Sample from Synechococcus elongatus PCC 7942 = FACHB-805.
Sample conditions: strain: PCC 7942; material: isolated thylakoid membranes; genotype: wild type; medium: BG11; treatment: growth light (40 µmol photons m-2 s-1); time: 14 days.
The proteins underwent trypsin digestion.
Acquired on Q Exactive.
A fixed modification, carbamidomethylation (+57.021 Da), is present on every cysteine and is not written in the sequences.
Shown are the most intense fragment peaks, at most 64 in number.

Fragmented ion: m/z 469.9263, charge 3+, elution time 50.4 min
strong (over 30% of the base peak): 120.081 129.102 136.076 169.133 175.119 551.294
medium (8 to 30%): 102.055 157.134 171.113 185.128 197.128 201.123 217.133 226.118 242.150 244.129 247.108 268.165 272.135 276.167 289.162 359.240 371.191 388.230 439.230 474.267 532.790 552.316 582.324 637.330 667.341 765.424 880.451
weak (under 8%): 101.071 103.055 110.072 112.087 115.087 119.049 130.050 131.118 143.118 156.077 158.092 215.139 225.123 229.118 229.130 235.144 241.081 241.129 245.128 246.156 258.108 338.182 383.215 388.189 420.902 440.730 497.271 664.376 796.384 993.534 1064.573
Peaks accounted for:
175.119 y1
246.156 y2
359.240 y3
474.267 y4
637.330 y5
765.424 y6
383.215 y6++
880.451 y7
440.730 y7++
993.534 y8
497.271 y8++
1064.573 y9
532.790 y9++
582.324 y10++
420.902 y11+++
245.128 b2
158.092 y1-NH3
229.130 y2-NH3
217.133 a2
143.118 internal VA-CO
157.134 internal AL-CO
169.133 internal PV-CO
171.113 internal VA
185.128 internal AL
197.128 internal PV
201.123 internal LD-CO
229.118 internal LD
244.129 internal DK
268.165 internal PVA
112.087 Imm-R-NH3
120.081 Imm-F
136.076 Imm-Y
Candidate peptides:
#1 FPVALDKYDLAR - confident
Measured neutral mass: 1406.757 Da | Residues the ladder does not order: none